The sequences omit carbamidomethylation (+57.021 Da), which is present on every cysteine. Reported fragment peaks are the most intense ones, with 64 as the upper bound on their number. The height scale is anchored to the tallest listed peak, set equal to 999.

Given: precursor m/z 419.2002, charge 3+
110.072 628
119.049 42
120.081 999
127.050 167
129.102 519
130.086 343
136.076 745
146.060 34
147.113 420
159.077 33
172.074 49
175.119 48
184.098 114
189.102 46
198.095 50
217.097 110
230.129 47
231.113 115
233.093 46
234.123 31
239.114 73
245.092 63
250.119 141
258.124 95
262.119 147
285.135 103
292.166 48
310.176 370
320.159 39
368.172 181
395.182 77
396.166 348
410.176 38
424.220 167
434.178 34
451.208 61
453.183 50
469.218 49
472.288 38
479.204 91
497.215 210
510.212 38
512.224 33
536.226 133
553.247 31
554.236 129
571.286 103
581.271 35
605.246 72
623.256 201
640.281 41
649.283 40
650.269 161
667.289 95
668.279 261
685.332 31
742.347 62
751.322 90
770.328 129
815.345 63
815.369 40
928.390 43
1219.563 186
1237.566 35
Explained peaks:
- y1, 147.113
- y2, 310.176
- y3, 424.220
- y4, 571.286
- y5, 685.332
- y6, 742.347
- y1-H2O, 129.102
- y1-NH3, 130.086
- y2-H2O, 292.166
- b2-H2O, 258.124
- b3-H2O, 395.182
- b3-NH3, 396.166
- b3-H2O²⁺, 198.095
- b4-NH3, 497.215
- b5-H2O, 553.247
- b5-NH3, 554.236
- b6-H2O, 667.289
- b6-NH3, 668.279
- b7-NH3, 815.345
- int(TG), 159.077
- int(NF-CO), 234.123
- int(HT), 239.114
- int(NF), 262.119
- int(FH), 285.135
- int(HTGN), 410.176
- H immonium, 110.072
- F immonium, 120.081
- Y immonium, 136.076
Peptide candidates:
  QFHTGNFNYK: almost certain
Modified residues: none
Elemental formula: C58H78N16O16
Error: +0.5 ppm
Cleavages seen: 6 of 9
Neutral mass: 1254.579 Da

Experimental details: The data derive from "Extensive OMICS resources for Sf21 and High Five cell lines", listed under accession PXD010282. The study covers Spodoptera frugiperda and Trichoplusia ni. Conditions of this sample: strain: Sf21; material: cells; extract: tryptic peptides, high pH reversed-phase prefractionated; method: MaxQuant Andromeda peak list, HCD FTMS. Proteins were proteolysed with trypsin. The software merged each recognised isotope cluster into one peak at charge 1.